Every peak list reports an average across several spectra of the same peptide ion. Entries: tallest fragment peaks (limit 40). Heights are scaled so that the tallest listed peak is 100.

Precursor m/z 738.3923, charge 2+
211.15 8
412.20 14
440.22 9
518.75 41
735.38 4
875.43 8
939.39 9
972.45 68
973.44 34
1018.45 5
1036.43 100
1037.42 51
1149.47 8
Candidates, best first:
1. IAAALPGM[Oxidation]ETLSSAK	0.90
Formula: C63H110N16O22S | Theoretical neutral mass: 1474.7701 Da | Explained intensity: 67% | Bonds covered: 4 of 14 | Order taken from the database: I1-A4, G7-M8, E9-K15
Fragment matches: {"y(10)": 1036.43, "y(10) M+1": 1037.42, "y(10)++": 518.75, "a(5)": 412.20, "b(5)": 440.22, "y(9)": 939.39, "y(11)": 1149.47, "y(10)-H2O": 1018.45, "y(7)": 735.38}

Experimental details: Sample species: Zea mays. Precursors were fragmented using HCD. Expect fragment mass errors of up to 0.5 m/z.